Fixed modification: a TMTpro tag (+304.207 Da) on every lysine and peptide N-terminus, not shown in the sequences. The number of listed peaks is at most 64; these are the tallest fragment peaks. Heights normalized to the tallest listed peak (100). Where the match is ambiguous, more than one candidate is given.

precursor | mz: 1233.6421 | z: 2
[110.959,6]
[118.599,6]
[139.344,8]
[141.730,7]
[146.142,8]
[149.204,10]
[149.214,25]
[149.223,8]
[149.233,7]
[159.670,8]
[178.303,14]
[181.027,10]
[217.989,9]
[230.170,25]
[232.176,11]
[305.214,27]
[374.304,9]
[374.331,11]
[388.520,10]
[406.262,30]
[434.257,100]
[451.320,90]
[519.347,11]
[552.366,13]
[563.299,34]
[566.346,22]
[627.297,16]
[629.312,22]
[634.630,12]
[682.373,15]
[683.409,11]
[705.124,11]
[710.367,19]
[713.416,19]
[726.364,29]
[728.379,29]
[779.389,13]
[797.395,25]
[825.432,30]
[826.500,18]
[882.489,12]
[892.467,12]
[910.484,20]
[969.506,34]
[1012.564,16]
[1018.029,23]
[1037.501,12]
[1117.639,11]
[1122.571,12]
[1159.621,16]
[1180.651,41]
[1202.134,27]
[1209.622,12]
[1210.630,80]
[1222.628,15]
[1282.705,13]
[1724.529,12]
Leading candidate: EEFSIM(+15.99)QTPAGELFDK, very high
Modifications: oxidation on M6; Molecular formula: C98[13C]14H174N20[15N]4O35S; Theoretical neutral mass: 2465.2645 Da; Intensity explained: 46%; Bond coverage: 11 of 15; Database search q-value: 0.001; Source protein: Stalled ribosome sensor GCN1 (Gcn1, E9PVA8); Residues: 761-776; Order taken from the database: M6-T8, P9-A10, G11-E12
Annotation: 434.257 -> b(1) | 451.320 -> y(1) | 1180.651 -> y(8) | 563.299 -> b(2) | 406.262 -> a(1) | 305.214 -> intact tag | 797.395 -> b(4) | 566.346 -> y(2) | 910.484 -> b(5) | 710.367 -> b(3) | 713.416 -> y(3) | 826.500 -> y(4) | 1012.564 -> y(6) | 682.373 -> a(3) | 1222.628 -> b(8)-CH4SO | 779.389 -> b(4)-H2O | 882.489 -> a(5) | 892.467 -> b(5)-H2O

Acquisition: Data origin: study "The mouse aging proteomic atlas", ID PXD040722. Sample from Mus musculus. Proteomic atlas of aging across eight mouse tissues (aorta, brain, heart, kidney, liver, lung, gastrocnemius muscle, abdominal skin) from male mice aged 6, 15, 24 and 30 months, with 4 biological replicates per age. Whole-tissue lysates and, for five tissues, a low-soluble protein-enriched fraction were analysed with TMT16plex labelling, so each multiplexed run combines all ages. enzyme=trypsin. Instrument: Orbitrap Fusion Lumos.